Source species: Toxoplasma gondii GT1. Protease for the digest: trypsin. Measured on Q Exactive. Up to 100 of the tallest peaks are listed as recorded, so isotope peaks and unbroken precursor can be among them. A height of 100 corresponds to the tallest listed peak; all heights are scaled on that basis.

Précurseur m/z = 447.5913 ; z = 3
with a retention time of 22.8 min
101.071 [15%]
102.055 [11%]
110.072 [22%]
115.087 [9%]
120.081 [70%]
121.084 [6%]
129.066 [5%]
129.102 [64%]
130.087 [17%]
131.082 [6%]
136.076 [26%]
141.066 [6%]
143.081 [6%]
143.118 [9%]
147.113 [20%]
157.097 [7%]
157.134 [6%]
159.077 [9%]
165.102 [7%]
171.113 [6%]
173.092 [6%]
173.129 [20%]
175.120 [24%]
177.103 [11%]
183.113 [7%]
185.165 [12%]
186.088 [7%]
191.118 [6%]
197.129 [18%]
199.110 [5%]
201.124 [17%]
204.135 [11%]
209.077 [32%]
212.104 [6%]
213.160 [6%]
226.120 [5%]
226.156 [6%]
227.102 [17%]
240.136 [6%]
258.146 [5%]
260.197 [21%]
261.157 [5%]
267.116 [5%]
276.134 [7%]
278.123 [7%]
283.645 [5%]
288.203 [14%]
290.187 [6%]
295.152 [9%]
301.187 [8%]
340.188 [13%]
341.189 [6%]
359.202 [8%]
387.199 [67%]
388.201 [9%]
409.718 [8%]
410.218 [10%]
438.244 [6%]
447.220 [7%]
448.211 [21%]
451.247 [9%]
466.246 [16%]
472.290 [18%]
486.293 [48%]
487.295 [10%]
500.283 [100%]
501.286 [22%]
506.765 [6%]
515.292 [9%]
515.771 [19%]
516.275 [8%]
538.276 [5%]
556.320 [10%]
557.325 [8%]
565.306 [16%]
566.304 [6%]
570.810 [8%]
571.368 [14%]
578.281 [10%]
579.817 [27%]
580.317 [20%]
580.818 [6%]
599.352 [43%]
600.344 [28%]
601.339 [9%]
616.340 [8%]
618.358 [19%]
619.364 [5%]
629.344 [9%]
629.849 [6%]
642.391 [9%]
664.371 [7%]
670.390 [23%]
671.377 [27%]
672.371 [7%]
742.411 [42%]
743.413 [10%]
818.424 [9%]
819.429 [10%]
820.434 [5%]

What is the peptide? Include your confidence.
1. RTEIVAANPELK 0.99

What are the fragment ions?
immonium E	102.055
y(1)-H2O	129.102
y(1)-NH3	130.087
y(1)	147.113
y(2)	260.197
internal-PEL	340.188
internal-PEL 13C	341.189
a(3)	359.202
b(3)	387.199
b(3) 13C	388.201
a(4)	472.290
y(4)	486.293
y(4) 13C	487.295
b(4)	500.283
b(4) 13C	501.286
b(5)	599.352
a(6)	642.391
b(6)	670.390
y(6)	671.377
y(7)	742.411
y(7) 13C	743.413